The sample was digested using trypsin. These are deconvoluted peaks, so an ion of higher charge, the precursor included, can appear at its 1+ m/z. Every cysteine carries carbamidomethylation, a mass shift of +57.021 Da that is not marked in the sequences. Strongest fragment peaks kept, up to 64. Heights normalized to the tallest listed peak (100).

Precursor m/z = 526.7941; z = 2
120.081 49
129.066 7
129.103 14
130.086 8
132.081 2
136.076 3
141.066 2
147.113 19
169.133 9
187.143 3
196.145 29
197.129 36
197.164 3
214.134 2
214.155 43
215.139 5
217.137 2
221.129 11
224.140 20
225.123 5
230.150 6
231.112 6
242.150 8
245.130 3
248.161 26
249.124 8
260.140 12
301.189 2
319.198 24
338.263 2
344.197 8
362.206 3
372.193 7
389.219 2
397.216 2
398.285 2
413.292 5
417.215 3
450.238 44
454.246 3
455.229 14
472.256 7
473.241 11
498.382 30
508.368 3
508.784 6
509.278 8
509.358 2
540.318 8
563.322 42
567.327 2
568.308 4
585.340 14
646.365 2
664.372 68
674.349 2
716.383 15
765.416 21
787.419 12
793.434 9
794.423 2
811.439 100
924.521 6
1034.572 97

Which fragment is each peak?
147.113 y1+, 248.161 y2+, 319.198 y3+, 450.238 y4+, 563.322 y5+, 664.372 y6+, 811.439 y7+, 924.521 y8+, 242.150 b2+, 389.219 b3+, 129.103 y1-H2O+, 130.086 y1-NH3+, 230.150 y2-H2O+, 301.189 y3-H2O+, 646.365 y6-H2O+, 793.434 y7-H2O+, 397.216 y7-H2O++, 224.140 b2-H2O+, 225.123 b2-NH3+, 372.193 b3-NH3+, 472.256 b4-H2O+, 473.241 b4-NH3+, 585.340 b5-H2O+, 716.383 b6-H2O+, 787.419 b7-H2O+, 214.155 a2+, 187.143 internal TI-CO, 197.129 internal TI-H2O, 215.139 internal TI, 217.137 internal IM-CO, 221.129 internal FT-CO, 231.112 internal FT-H2O, 245.130 internal IM, 249.124 internal FT, 344.197 internal LFT-H2O, 362.206 internal LFT, 417.215 internal TIMA, 120.081 immonium F

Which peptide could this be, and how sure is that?
QLFTIMATK
Confidence: very strong

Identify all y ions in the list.
y1, y2, y3, y4, y5, y6, y7 and y8.

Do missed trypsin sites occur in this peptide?
No.